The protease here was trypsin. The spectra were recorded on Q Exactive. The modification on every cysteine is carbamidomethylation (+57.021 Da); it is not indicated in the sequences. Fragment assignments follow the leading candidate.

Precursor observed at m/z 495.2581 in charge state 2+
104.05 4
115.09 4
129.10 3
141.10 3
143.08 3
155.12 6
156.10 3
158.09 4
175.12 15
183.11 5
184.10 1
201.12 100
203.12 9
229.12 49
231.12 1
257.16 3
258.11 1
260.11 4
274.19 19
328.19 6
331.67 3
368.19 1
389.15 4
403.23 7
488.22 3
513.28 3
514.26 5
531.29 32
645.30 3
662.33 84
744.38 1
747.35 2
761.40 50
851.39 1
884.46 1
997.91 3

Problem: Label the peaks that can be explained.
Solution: 175.12 (y1 +R), 274.19 (y2 +V), 403.23 (y3 +E), 531.29 (y4 +Q), 662.33 (y5 +M), 331.67 (y5++), 761.40 (y6 +V), 229.12 (b2 +DL), 328.19 (b3 +V), 158.09 (y1-NH3), 257.16 (y2-NH3), 513.28 (y4-H2O), 514.26 (y4-NH3), 645.30 (y5-NH3), 744.38 (y6-NH3), 201.12 (a2), 203.12 (internal-VM-CO), 231.12 (internal-VM), 258.11 (internal-QE), 260.11 (internal-MQ), 389.15 (internal-MQE), 488.22 (internal-VMQE), 104.05 (imm. M)

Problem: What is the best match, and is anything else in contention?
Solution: DLVMQEVR
Match confidence: very strong

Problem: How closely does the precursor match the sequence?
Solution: m/z calculated: 495.2579. Resulting error: +0.5 ppm.